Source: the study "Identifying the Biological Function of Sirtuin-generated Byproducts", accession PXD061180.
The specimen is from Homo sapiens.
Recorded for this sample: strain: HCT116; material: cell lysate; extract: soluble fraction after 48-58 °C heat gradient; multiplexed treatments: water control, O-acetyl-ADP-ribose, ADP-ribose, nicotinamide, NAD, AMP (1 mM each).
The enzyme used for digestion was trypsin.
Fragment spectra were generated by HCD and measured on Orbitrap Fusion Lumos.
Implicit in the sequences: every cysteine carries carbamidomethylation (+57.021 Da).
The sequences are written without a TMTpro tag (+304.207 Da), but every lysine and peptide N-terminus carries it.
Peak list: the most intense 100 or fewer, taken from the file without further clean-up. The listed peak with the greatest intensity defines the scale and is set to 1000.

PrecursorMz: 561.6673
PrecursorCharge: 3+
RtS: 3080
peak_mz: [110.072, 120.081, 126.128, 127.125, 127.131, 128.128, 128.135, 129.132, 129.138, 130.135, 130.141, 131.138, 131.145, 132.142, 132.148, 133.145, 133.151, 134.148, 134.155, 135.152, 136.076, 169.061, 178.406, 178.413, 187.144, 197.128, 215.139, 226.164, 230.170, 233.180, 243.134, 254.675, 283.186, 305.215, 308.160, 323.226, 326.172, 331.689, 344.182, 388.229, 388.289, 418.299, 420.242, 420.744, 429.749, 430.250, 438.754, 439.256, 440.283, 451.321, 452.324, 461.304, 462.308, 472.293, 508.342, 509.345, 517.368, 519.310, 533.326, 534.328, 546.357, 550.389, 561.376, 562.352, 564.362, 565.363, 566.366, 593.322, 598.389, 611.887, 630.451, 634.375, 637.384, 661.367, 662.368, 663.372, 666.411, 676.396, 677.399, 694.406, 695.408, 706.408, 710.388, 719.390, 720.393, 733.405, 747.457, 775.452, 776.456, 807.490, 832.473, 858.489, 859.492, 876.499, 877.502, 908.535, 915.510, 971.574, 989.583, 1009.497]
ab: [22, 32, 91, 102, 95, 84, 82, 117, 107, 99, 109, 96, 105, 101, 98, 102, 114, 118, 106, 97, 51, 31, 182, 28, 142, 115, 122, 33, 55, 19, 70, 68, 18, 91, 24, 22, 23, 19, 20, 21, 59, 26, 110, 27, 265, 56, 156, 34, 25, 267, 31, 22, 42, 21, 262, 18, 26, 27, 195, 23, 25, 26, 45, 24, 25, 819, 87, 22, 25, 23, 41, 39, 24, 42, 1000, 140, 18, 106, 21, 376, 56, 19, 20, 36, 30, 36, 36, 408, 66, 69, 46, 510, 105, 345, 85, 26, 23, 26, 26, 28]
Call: DLEITLEGGK, probability 0.99
Theoretical neutral mass: 1681.9747 Da
Explained intensity: 81%
Bonds covered: 9 of 9
Protein's organism: Homo sapiens
Peptide ends: one end was not made by the enzyme
Order not fixed by the main ion series: none
Explained peaks: 126.13 -> reporter ion, 127.13 -> reporter ion, 127.13 -> reporter ion, 128.13 -> reporter ion, 128.14 -> reporter ion, 129.13 -> reporter ion, 129.14 -> reporter ion, 130.14 -> reporter ion, 130.14 -> reporter ion, 131.14 -> reporter ion, 131.15 -> reporter ion, 132.14 -> reporter ion, 132.15 -> reporter ion, 133.15 -> reporter ion, 133.15 -> reporter ion, 134.15 -> reporter ion, 134.16 -> reporter ion, 135.15 -> reporter ion, 187.14 -> int(IT-CO), 197.13 -> int(IT-H2O), 215.14 -> int(IT), 226.16 -> y(1)^2+, 243.13 -> int(LE), 254.68 -> y(2)^2+, 283.19 -> y(3)^2+, 305.22 -> whole tag, 326.17 -> int(EIT-H2O), 344.18 -> int(EIT), 420.24 -> b(1), 451.32 -> y(1), 452.32 -> y(1) isotope, 508.34 -> y(2), 509.35 -> y(2) isotope, 533.33 -> b(2), 534.33 -> b(2) isotope, 565.36 -> y(3), 566.37 -> y(3) isotope, 634.38 -> a(3), 662.37 -> b(3), 663.37 -> b(3) isotope, 676.40 -> y(4)-H2O, 677.40 -> y(4)-H2O isotope, 694.41 -> y(4), 695.41 -> y(4) isotope, 747.46 -> a(4), 775.45 -> b(4), 776.46 -> b(4) isotope, 807.49 -> y(5), 858.49 -> b(5)-H2O, 859.49 -> b(5)-H2O isotope, 876.50 -> b(5), 877.50 -> b(5) isotope, 908.54 -> y(6), 971.57 -> b(6)-H2O, 989.58 -> b(6)